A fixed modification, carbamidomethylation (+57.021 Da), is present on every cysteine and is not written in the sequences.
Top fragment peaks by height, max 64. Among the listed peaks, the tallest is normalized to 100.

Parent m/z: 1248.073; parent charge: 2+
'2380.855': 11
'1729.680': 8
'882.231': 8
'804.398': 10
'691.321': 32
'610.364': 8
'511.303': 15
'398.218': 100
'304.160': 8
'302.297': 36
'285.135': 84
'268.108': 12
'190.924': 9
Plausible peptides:
1. FHLIVNEECTEM(+15.99)TAIGEQTEK 90%
Calculated mass: 2494.1356 Da | Explained intensity: 73% | Cleavages seen: 6 of 20 | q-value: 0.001
Peak assignments: b3 at 398.218, b2 at 285.135, y6 at 691.321, b4 at 511.303, y7 at 804.398, b5 at 610.364

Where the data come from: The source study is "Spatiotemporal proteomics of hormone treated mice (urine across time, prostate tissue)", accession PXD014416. Taxon: Mus musculus. Enzyme used for proteolysis: trypsin. These are HCD spectra acquired on Q Exactive.